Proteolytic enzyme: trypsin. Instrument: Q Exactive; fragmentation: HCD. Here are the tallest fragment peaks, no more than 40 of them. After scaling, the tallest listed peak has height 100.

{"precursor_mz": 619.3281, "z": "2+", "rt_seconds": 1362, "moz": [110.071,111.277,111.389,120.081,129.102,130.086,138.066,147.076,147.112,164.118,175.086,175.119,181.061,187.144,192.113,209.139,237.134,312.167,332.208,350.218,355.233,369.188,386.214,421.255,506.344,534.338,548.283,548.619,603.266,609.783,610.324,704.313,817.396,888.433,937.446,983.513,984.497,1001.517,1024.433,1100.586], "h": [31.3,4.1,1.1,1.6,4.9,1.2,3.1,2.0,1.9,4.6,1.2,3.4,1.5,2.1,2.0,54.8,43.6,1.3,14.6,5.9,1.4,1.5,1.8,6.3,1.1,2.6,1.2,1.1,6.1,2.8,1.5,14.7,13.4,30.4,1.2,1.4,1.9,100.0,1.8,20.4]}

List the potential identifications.
HVLALTGC(+57.02)GPGR
Certainty: almost certain, 99%

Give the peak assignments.
175.119 = y1 +R, 386.214 = y4 +GPG, 603.266 = y6 +GC(+57.02), 704.313 = y7 +T, 817.396 = y8 +L, 888.433 = y9 +A, 1001.517 = y10 +L, 1100.586 = y11 +V, 237.134 = b2 +HV, 350.218 = b3 +L, 421.255 = b4 +A, 534.338 = b5 +L, 312.167 = y3-NH3, 369.188 = y4-NH3, 983.513 = y10-H2O, 984.497 = y10-NH3, 332.208 = b3-H2O, 209.139 = a2, 506.344 = a5, 610.324 = p-H2O^2, 110.071 = imm. H

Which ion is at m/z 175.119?
m/z 175.119 corresponds to y1, i.e. the last residue (R), charge 1+.

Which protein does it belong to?
Protein HGH1 homolog (HGH1, Q9BTY7), residues 44 to 55.